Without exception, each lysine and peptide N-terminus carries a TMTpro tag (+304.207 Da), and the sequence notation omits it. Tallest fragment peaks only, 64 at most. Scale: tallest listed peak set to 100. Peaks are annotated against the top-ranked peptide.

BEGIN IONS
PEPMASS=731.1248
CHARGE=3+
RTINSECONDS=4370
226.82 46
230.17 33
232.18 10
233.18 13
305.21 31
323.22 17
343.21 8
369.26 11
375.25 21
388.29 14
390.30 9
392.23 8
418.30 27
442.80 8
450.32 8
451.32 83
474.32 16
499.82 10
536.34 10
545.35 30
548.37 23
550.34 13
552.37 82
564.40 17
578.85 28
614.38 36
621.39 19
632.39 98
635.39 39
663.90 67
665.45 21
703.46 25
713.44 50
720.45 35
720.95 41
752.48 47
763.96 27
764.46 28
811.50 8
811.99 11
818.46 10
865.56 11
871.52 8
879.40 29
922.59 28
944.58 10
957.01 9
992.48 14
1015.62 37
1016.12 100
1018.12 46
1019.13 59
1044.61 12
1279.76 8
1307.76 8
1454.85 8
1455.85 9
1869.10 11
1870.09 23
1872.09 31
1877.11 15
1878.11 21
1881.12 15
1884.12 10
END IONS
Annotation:
y1 +K: 451.32
y2 +T: 552.37
y3 +I: 665.45
y4 +S: 752.48
y5 +L: 865.56
y6 +G: 922.59
y12: 1454.85
b1^2 +K: 369.26
b2^2 +F: 442.80
b4^2 +GG: 499.82
b5^2 +T: 550.34
b6^2 +G: 578.85
b7^2 +L: 635.39
b8^2 +G: 663.90
b9^2 +L: 720.45
b10^2 +S: 763.96
b11-H2O^2: 811.50
b11-NH3^2: 811.99
cleaved tag: 305.21
b9^2 iso1: 720.95
b10^2 iso1: 764.46
y12 iso1: 1455.85
Putative peptide: KFGGTGLGLSITK
ID confidence: 99%
Monoisotopic mass: 2190.3558 Da
Precursor mass error: -1.5 ppm
Intensity explained: 39%
Bond coverage: 11 of 12
Source protein: Sensory/regulatory protein RpfC (Bd3430, Q6MHV5)
Location: 418-430
Protein's organism: Bdellovibrio bacteriovorus

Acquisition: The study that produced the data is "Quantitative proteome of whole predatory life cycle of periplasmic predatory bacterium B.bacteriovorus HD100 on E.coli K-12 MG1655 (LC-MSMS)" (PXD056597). This one is from Bdellovibrio bacteriovorus HD100. enzyme=trypsin. MS instrument: Orbitrap Fusion Lumos.